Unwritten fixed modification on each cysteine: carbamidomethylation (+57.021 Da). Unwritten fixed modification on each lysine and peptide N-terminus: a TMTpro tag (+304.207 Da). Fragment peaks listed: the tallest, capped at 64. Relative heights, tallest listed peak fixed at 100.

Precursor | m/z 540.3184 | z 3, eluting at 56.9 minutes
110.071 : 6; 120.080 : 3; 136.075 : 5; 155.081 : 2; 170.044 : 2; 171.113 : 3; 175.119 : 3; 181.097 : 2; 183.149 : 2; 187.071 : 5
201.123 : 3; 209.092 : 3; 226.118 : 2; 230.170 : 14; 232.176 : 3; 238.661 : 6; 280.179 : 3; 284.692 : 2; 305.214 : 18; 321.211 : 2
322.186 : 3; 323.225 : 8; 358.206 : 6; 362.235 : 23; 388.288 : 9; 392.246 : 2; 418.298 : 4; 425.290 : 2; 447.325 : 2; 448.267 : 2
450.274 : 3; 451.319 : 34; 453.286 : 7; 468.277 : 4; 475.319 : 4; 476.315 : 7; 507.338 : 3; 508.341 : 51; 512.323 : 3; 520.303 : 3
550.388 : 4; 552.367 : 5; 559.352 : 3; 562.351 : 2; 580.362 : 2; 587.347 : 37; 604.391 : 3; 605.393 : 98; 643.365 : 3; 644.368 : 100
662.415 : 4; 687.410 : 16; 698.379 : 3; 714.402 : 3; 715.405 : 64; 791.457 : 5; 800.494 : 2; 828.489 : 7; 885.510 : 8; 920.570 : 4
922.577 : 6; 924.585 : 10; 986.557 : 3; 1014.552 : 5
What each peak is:
451.319  y1
508.341  y2
605.393  y3
791.457  y5
362.235  b1
587.347  b3
644.368  b4
715.405  b5
828.489  b6
885.510  b7
1014.552  b8
698.379  b5-NH3
559.352  a3
687.410  a5
800.494  a6
986.557  a8
155.081  int(PG)
171.113  int(LG)
187.071  int(GE)
226.118  int(PQ)
305.214  tag ion
Possible identities:
  GPQGALGEPGK (99%)
Mods: only the fixed ones; Formula: C59[13C]14H121N15[15N]4O21; Monoisotopic mass: 1617.9336 Da; Precursor mass error: -0.1 ppm; Matched intensity: 73%; Backbone bonds with an ion: 9 of 10; Taxon: Mus musculus; Order taken from the database: P2-Q3

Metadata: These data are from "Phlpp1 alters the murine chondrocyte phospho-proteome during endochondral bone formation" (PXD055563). The sample was obtained from Mus musculus. Experimental condition: material: chondrocytes; extract: total protein (unenriched); fraction: 04. Proteolysis: trypsin. Mass spectrometer used: Orbitrap Fusion Lumos.